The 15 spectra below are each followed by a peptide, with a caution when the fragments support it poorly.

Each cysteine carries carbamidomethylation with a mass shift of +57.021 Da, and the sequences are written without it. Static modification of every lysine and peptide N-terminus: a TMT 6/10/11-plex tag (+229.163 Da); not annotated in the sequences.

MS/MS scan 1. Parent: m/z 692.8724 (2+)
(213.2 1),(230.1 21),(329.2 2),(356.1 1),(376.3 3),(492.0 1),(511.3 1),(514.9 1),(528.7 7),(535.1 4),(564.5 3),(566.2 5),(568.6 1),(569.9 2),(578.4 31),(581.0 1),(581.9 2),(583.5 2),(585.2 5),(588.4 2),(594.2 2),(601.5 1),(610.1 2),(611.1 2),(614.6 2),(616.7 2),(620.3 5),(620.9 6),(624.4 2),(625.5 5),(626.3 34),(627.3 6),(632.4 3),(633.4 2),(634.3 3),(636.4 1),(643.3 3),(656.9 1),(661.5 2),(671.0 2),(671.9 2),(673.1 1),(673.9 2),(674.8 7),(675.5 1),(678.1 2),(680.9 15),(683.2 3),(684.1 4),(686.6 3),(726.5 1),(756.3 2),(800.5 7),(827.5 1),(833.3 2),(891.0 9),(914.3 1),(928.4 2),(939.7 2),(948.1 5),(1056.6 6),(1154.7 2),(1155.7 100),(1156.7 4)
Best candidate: EVGWVQQVPN (prob. 99%)
Calculated monoisotopic mass: 1383.7350 Da
Error: -3.4 ppm
Protein match: Cytoglobin (Cygb, Q921A4)
Precursor neutral mass: 1383.730 Da
Order taken from the database: E1-V5, P9-N10
Peak assignments: b8 (1155.7), y2 (230.1), b5 (800.5), b7 (1056.6), y5 (585.2), b8 13C (1156.7), b6 (928.4), y3 (329.2)

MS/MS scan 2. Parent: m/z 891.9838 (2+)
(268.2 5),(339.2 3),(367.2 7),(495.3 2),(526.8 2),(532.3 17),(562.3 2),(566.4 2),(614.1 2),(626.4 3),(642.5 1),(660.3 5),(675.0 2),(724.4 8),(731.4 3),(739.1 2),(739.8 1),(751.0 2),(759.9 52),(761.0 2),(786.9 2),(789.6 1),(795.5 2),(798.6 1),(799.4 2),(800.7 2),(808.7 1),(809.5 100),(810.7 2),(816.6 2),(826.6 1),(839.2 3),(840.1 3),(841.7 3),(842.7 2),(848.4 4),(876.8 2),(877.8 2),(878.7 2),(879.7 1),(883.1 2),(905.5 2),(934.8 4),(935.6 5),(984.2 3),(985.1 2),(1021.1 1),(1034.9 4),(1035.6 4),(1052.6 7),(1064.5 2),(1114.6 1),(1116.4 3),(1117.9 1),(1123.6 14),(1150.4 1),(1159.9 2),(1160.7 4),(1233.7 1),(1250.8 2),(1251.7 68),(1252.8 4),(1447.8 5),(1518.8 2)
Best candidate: YVNLEGFAQPVAVF (prob. 99%)
Calculated monoisotopic mass: 1781.9555 Da
Error: -1.4 ppm
Precursor neutral mass: 1781.953 Da
Order taken from the database: Y1-E5, G6-F7, P10-V11, A12-F14
Peak assignments: b9 (1251.7), y5 (532.3), b8 (1123.6), b7 (1052.6), y6 (660.3), y9 (935.6), b11 (1447.8), b7-NH3 (1035.6), b9 13C (1252.8), b5 (848.4), y11-NH3 (1160.7), y7 (731.4), precursor-H2O²⁺ (883.1), b9-H2O (1233.7)

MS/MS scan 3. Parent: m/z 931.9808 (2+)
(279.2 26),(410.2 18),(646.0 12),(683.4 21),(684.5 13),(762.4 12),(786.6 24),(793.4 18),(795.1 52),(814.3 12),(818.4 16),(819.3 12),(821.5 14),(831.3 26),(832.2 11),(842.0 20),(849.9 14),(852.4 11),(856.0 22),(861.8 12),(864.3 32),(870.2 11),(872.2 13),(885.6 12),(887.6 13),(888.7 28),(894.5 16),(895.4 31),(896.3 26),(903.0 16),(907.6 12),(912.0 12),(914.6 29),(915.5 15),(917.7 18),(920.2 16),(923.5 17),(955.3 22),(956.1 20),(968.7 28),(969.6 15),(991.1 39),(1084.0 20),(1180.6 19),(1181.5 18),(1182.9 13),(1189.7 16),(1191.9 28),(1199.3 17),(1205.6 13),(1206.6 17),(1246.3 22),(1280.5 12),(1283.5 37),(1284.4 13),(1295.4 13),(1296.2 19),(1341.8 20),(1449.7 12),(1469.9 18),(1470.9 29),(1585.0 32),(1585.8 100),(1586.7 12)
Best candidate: QILVGDIGDTVEDPY (prob. 25%); alternatively something else (prob. 75%)
Precursor neutral mass: 1861.947 Da
Peak assignments: b13 (1585.0), y8 (895.4), b7 (968.7), y2 (279.2), b4 (683.4), y11 (1180.6), b12 (1469.9), b7 13C (969.6)

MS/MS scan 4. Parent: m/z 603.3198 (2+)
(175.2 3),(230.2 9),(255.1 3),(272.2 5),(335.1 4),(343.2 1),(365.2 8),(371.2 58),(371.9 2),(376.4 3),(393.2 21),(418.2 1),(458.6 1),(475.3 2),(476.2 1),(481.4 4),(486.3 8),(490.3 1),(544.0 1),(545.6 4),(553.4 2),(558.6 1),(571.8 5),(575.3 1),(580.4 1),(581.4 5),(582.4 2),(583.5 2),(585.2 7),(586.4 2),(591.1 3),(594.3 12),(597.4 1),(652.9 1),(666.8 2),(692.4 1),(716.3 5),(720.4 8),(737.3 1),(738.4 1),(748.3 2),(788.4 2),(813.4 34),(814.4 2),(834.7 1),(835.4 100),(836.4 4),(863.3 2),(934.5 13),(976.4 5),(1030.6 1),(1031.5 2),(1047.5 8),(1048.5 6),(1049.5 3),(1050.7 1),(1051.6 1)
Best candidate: YPTEDVPR (prob. 99%)
Calculated monoisotopic mass: 1204.6291 Da
Error: -3.4 ppm
Precursor neutral mass: 1204.625 Da
Order taken from the database: T3-E4
Peak assignments: b5 (835.4), y3 (371.2), y7 (813.4), b1 (393.2), b6 (934.5), precursor-H2O²⁺ (594.3), y4 (486.3), b4 (720.4), a1 (365.2), y2 (272.2), y6 (716.3), b5 13C (836.4), y2-NH3 (255.1), y1 (175.2), b7 (1031.5), y7 13C (814.4)

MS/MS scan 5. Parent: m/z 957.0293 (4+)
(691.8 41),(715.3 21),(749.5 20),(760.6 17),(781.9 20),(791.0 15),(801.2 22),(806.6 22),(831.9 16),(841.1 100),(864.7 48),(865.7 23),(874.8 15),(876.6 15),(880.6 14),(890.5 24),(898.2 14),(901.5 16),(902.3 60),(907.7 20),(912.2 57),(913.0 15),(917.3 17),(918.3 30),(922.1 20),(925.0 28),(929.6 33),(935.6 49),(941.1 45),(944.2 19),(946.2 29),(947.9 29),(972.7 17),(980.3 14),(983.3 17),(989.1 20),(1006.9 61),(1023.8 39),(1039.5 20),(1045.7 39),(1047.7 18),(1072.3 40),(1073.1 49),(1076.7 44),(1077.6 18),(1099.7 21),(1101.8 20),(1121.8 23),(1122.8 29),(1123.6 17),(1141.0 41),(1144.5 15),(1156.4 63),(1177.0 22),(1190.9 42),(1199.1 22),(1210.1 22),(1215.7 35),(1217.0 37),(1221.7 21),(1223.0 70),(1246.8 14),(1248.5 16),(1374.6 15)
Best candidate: QGLYDRLPPLPVTPGMEGAGVVVAVGEGVSDRK selected as M+3 (prob. 80%); alternatively something else (prob. 20%)
Precursor neutral mass: 3824.088 Da (M+3 peak)
Peak assignments: y8 (1076.7), b10²⁺ (691.8), y20²⁺ (1072.3), y19²⁺ (1023.8), y17²⁺ (929.6), y21²⁺ (1122.8), y6 (890.5), b5 (806.6), y14²⁺ (801.2), y20³⁺ (715.3), y8 13C (1077.6), b17²⁺ (1047.7), b16²⁺ (983.3), y26²⁺ (1374.6), y10 (1246.8)

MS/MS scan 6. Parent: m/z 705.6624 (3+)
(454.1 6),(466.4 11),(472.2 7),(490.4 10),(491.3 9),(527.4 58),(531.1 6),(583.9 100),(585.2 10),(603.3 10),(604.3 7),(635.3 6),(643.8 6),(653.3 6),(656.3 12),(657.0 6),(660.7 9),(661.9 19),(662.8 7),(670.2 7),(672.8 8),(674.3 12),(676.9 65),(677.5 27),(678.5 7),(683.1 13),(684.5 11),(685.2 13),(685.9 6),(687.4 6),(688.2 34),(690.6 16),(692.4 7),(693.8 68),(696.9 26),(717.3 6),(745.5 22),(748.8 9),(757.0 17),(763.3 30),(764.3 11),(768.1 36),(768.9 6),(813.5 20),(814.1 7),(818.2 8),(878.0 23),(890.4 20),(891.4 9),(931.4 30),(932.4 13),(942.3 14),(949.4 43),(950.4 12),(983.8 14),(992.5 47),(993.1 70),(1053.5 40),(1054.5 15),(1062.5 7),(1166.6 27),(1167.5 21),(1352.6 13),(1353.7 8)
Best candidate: GETDEEYLWCIEQTL (prob. 90%)
Calculated monoisotopic mass: 2113.9717 Da
Error: -3.0 ppm
Protein match: Adenosylhomocysteinase (Ahcy, P10760)
Precursor neutral mass: 2113.965 Da
Order taken from the database: G1-E6, Q13-T14
Peak assignments: b8²⁺ (583.9), b9²⁺ (676.9), b7²⁺ (527.4), b14²⁺ (992.5), y7 (949.4), b7 (1053.5), y6 (763.3), y7-H2O (931.4), b8 (1166.6), b12²⁺ (878.0), b8 13C (1167.5), b11²⁺ (813.5), b6 (890.4), b10²⁺ (757.0), b7 13C (1054.5), b9 (1352.6), y7-H2O 13C (932.4), y7 13C (950.4), y6 13C (764.3), y5 (603.3), y5-H2O (585.2), y4 (490.4), b6 13C (891.4), b9 13C (1353.7), y4-H2O (472.2), y8 (1062.5)

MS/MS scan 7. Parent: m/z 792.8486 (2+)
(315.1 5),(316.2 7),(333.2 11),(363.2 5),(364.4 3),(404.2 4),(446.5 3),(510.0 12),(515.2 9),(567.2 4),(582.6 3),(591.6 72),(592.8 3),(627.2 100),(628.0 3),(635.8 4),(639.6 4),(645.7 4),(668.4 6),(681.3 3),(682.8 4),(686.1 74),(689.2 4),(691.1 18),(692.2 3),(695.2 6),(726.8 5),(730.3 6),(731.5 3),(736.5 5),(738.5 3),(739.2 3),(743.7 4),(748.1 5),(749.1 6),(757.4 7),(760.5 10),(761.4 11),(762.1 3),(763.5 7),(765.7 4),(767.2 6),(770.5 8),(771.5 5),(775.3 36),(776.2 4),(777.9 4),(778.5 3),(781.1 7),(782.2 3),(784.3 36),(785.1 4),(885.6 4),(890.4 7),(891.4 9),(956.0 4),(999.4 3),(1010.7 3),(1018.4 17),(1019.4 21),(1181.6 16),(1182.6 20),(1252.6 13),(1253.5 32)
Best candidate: CQDEQQYAQW (prob. 85%); alternatively something else (prob. 15%)
Calculated monoisotopic mass: 1583.6877 Da
Error: -3.2 ppm
Protein match: FERM domain containing kindlin 3 (Fermt3, B2GVB9)
Precursor neutral mass: 1583.683 Da
Order taken from the database: C1-Q5, Q9-W10
Peak assignments: precursor-H2O²⁺ (784.3), b6 (1018.4), b7 (1181.6), b8 (1252.6), y2 (333.2), b5 (890.4), y2-NH3 (316.2), y5 (695.2), y2-H2O (315.1), y4 (567.2), y3 (404.2)

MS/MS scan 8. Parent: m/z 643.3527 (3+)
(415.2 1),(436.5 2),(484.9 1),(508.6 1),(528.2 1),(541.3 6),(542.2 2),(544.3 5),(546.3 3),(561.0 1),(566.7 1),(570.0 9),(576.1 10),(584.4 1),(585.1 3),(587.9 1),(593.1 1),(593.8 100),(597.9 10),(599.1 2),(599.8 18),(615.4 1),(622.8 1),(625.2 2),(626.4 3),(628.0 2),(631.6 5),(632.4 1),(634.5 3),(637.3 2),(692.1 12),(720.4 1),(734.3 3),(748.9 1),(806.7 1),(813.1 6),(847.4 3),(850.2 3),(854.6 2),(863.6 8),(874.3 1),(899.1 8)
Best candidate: AERPDGLILGMGGQTAL (prob. 99%)
Calculated monoisotopic mass: 1927.0400 Da
Error: -1.9 ppm
Protein match: Carbamoyl-phosphate synthase [ammonia], mitochondrial (Cps1, P07756)
Precursor neutral mass: 1927.036 Da
Order taken from the database: A1-I8, G12-Q14
Peak assignments: b11²⁺ (692.1), b9²⁺ (597.9), b15²⁺ (863.6), b16²⁺ (899.1), b14²⁺ (813.1), b8²⁺ (541.3), b10²⁺ (626.4), y8 (734.3), y6 (546.3), y9 (847.4), b15-H2O²⁺ (854.6)

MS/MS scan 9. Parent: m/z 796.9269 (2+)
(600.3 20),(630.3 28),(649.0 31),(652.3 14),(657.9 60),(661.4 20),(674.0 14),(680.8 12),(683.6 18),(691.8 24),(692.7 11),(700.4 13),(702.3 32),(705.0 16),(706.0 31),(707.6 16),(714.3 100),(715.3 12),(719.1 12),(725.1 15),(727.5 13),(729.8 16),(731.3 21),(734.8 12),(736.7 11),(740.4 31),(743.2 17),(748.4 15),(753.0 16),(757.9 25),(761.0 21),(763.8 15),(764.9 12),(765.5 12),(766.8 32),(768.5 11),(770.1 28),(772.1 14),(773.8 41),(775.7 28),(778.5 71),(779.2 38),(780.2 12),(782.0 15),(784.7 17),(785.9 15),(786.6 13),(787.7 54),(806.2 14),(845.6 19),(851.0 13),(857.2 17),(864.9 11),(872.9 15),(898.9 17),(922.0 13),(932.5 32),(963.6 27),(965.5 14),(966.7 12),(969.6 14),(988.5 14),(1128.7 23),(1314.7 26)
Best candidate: TWITNSPVADLF (prob. 80%); alternatively something else (prob. 20%)
Precursor neutral mass: 1591.839 Da
Peak assignments: precursor-H2O²⁺ (787.7), b6 (932.5), b3 (630.3), y9 (963.6), b10 (1314.7), b8 (1128.7), b4 (731.3), y6 (661.4), b5 (845.6), y7 (748.4)

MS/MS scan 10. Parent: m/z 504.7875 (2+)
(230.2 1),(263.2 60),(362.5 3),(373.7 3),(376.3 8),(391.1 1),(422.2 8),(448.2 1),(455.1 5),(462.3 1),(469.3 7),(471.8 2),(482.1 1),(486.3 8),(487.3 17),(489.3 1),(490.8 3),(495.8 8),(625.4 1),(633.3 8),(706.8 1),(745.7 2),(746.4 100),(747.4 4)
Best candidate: NAAFLPF (prob. 95%)
Calculated monoisotopic mass: 1007.5643 Da
Error: -3.8 ppm
Precursor neutral mass: 1007.560 Da
Order taken from the database: N1-A3, P6-F7
Peak assignments: b5 (746.4), y2 (263.2), precursor-H2O²⁺ (495.8), b3 (486.3), y3 (376.3), b4 (633.3), b3-NH3 (469.3), b5 13C (747.4)

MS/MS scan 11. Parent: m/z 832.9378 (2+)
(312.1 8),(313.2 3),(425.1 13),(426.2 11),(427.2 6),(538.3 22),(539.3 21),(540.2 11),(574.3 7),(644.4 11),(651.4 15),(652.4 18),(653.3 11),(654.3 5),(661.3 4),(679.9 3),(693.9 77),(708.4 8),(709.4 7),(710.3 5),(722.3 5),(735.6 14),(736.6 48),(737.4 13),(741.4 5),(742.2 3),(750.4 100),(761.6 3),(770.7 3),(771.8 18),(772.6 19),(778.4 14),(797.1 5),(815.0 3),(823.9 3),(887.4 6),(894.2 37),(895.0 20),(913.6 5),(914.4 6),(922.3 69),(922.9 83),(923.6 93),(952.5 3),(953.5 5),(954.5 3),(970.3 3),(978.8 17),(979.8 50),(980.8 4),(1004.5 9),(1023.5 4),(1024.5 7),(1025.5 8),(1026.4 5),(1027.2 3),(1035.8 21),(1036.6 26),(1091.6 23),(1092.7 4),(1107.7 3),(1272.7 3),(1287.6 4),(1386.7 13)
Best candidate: YPSSNPESPVVIF (prob. 90%)
Calculated monoisotopic mass: 1663.8660 Da
Error: -3.0 ppm
Precursor neutral mass: 1663.861 Da
Order taken from the database: P2-N5, P6-E7, P9-V10, I12-F13
Peak assignments: a5 (750.4), b8 (1091.6), y7-H2O (772.6), b5 (778.4), b11 (1386.7), b7 (1004.5), y5 (574.3), y8 (887.4), b10 (1287.6), b8 13C (1092.7), y6 (661.3), precursor-H2O²⁺ (823.9), y12 (1272.7)

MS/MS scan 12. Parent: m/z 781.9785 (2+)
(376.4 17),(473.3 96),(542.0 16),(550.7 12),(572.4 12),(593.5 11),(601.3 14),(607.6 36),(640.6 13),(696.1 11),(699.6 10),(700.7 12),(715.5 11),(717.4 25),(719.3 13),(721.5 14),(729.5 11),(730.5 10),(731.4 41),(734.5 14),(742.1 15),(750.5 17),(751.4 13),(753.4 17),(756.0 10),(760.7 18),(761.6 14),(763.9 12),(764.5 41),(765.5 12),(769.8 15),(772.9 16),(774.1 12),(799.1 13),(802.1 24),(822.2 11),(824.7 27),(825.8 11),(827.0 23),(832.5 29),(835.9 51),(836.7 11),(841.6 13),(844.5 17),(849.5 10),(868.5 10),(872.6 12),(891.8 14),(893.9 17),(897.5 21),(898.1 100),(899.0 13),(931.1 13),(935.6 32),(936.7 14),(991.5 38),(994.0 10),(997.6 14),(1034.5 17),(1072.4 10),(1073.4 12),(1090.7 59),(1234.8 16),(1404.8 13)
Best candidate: VSISDLFVPK (prob. 99%)
Calculated monoisotopic mass: 1561.9485 Da
Error: -3.9 ppm
Protein match: Rab GDP dissociation inhibitor beta (Gdi2, P50399)
Precursor neutral mass: 1561.942 Da
Order taken from the database: S2-I3, S4-D5
Peak assignments: y2 (473.3), b8 (1090.7), b5 (731.4), b7 (991.5), y5 (832.5), b6 (844.5), y7 (1034.5), y1 (376.4), y9 (1234.8), precursor-H2O²⁺ (772.9), y4 (719.3), y3 (572.4)

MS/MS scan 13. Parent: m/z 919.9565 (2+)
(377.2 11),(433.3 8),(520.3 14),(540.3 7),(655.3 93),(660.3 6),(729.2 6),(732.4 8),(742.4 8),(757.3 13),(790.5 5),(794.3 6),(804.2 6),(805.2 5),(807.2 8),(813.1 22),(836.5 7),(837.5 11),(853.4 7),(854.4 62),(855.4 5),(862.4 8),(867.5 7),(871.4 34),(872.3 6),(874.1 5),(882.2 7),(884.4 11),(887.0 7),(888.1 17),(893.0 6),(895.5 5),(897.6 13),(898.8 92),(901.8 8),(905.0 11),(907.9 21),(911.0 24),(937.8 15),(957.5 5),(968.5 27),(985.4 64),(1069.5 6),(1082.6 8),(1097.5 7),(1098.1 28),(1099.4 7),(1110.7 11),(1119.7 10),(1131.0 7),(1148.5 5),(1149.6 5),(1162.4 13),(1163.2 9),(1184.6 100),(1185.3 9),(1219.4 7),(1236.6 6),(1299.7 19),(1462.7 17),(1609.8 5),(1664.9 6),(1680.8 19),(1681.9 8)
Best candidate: FYDSENPPGSEVLR (prob. 99%)
Calculated monoisotopic mass: 1837.9049 Da
Error: -3.5 ppm
Protein match: Serum paraoxonase/arylesterase 1 (Pon1, P55159)
Precursor neutral mass: 1837.898 Da
Order taken from the database: S10-L13
Peak assignments: y11 (1184.6), b3 (655.3), b6 (985.4), y8 (854.4), b5 (871.4), y9 (968.5), precursor-H2O²⁺ (911.0), y12 (1299.7), y13 (1462.7), y7 (757.3), b8-NH3 (1162.4), y8-NH3 (837.5), b1 (377.2), b7 (1082.6), b4 (742.4), y10 (1097.5), b2 (540.3), b9-NH3 (1219.4), b5-H2O (853.4), y8-H2O (836.5), b5 13C (872.3), b9 (1236.6), y6 (660.3), b13 (1664.9), a6 (957.5), y8 13C (855.4)

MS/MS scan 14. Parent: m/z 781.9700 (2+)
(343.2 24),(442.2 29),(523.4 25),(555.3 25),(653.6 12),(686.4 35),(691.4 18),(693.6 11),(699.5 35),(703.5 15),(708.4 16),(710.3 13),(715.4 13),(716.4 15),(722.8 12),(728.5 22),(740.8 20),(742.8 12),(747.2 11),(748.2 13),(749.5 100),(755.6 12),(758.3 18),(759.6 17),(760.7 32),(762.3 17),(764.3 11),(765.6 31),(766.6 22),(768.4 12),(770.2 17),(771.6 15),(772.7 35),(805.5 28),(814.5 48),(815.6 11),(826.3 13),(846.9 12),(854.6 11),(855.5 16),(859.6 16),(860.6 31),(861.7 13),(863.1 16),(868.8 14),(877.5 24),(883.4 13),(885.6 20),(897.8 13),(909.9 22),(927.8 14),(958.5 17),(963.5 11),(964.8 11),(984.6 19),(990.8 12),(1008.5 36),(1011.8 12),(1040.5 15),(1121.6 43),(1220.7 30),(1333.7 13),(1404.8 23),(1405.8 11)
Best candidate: LVLMQPEKF (prob. 99%)
Calculated monoisotopic mass: 1561.9308 Da
Error: -3.4 ppm
Protein match: Protein disulfide-isomerase A4 (Pdia4, P38659)
Precursor neutral mass: 1561.925 Da
Order taken from the database: P6-E7
Peak assignments: y4 (749.5), b5 (814.5), y7 (1121.6), y6 (1008.5), b4 (686.4), b8²⁺ (699.5), precursor-H2O²⁺ (772.7), y8 (1220.7), b2 (442.2), b3 (555.3), y2 (523.4), y5 (877.5), b1 (343.2), b7 (1040.5), b5 13C (815.6)

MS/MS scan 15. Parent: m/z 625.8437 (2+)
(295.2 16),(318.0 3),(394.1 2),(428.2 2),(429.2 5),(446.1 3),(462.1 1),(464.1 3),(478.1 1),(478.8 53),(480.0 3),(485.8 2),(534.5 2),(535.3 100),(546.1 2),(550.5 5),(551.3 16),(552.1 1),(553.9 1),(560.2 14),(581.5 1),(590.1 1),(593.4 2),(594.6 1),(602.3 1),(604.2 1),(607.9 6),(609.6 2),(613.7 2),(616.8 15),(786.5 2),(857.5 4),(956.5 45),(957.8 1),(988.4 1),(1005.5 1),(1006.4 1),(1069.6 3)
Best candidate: EGLEQAVLY (prob. 99%)
Calculated monoisotopic mass: 1249.6757 Da
Error: -2.3 ppm
Precursor neutral mass: 1249.673 Da
Order taken from the database: E1-E4
Peak assignments: b7 (956.5), y2 (295.2), precursor-H2O²⁺ (616.8), b6 (857.5), b8 (1069.6), y5 (593.4), b5 (786.5)

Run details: Sampled organism(s): Rattus norvegicus. Rats were fed a choline-deficient L-amino acid-defined (CDAA) diet with cholesterol to induce NASH or a choline-supplemented (CSAA) control diet, and liver and plasma were profiled by TMT proteomics at 12 weeks to find fibrosis-predictive plasma biomarkers. Healthy and diseased animals were distributed equally across TMT plexes, and the results were integrated with liver RNA-Seq and histology. Sample details: strain: Han Wistar (RjHan:WI); time: 12 weeks on diet; diet: CDAA and CSAA animals mixed in one TMT plex. Proteolysis was carried out with trypsin. The spectra come from Orbitrap Fusion Lumos, and fragmentation was by CID. MS2 resolution: low (0.5 m/z tolerance).